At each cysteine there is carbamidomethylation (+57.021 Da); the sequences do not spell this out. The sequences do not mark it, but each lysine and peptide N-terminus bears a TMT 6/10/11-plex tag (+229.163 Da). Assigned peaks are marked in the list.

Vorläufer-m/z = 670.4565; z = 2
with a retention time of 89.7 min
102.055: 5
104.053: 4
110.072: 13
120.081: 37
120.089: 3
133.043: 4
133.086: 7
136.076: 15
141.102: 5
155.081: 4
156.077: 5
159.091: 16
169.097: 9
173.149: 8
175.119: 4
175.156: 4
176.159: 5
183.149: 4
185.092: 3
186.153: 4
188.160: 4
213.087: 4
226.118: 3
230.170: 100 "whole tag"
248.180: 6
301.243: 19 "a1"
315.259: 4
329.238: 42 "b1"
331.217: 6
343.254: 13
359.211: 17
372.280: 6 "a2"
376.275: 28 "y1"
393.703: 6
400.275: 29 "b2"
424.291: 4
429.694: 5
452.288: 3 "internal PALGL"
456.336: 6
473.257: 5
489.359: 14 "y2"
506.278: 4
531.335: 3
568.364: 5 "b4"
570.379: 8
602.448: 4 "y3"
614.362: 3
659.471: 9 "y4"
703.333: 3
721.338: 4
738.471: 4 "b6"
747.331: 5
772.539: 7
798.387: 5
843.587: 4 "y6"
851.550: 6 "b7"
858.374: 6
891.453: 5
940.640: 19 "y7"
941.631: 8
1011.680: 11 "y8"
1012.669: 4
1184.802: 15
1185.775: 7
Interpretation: VAPALGLIK
Confidence: 99%
Not ruled out: -
Molecular formula: C58[13C]8H116N12[15N]2O14
Explained intensity: 48%
Bond coverage: 8 of 8
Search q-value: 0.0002
From protein: Jacalin-type lectin domain-containing protein (A0A3Q2I8J7)

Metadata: Source organism: Equus caballus. Experimental condition: material: saliva; mixed conditions: acute abdominal disease and healthy horses with pooled internal standard. Cleavage enzyme: trypsin. Acquisition was done on Q Exactive Plus.